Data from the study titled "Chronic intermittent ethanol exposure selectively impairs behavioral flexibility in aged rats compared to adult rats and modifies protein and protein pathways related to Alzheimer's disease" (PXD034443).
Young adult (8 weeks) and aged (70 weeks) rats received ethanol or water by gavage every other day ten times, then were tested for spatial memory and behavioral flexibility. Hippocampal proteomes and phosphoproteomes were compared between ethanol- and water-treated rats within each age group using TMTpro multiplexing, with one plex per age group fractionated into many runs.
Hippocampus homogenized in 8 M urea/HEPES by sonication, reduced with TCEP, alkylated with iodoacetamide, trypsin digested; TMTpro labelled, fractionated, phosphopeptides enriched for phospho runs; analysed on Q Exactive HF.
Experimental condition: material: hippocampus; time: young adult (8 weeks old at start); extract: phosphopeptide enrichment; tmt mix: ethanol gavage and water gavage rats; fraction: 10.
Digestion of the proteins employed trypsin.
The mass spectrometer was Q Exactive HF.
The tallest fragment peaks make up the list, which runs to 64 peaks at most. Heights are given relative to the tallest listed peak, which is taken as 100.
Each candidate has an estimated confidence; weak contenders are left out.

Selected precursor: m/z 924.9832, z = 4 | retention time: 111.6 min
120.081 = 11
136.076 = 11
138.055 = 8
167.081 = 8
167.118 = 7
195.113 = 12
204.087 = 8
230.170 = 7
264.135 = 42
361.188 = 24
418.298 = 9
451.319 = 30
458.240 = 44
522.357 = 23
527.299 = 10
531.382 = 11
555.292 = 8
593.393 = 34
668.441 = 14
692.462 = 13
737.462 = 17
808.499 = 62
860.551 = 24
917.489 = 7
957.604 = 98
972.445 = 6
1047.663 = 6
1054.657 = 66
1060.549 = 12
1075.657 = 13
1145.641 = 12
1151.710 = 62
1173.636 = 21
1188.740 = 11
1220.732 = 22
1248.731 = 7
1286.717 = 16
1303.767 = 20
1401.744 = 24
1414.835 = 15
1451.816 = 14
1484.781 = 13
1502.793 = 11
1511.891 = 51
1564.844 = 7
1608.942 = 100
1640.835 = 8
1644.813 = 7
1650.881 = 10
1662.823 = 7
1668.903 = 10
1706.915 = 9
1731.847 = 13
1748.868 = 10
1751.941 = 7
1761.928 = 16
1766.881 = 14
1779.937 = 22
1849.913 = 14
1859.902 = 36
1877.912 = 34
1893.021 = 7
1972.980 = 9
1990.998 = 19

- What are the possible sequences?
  {"[TMTpro]-LIHS[Phospho]APGLLDTC[Carbamidomethyl]SQIPPPPS[Phospho]PPPPAVAAK[TMTpro]": "99%"}

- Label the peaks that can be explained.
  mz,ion
167.118,int PP-28
195.113,int PP
418.298,b1
451.319,y1
522.357,y2
531.382,b2
593.393,y3
668.441,b3
692.462,y4
737.462,b4-98
808.499,b5-98
860.551,y6
957.604,y7
1054.657,y8
1060.549,b7
1075.657,b8-98
1145.641,a8
1151.710,y9
1173.636,b8
1188.740,b9-98
1220.732,y10-98
1286.717,b9
1303.767,b10-98
1401.744,b10
1414.835,y12-98
1484.781,b11-18
1502.793,b11
1511.891,y13-98
1564.844,b12-98
1608.942,y14-98
1644.813,b12-18
1662.823,b12
1706.915,y14
1731.847,b13-18
1779.937,b14-98
1849.913,a14
1859.902,b14-18
1877.912,b14
1893.021,b15-98
1972.980,b15-18
1990.998,b15

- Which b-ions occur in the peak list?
  b1, b2, b3, b7, b8, b9, b10, b11, b12, b14 and b15.

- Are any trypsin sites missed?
  Missed sites: 0.

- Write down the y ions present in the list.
  y1, y2, y3, y4, y6, y7, y8, y9 and y14.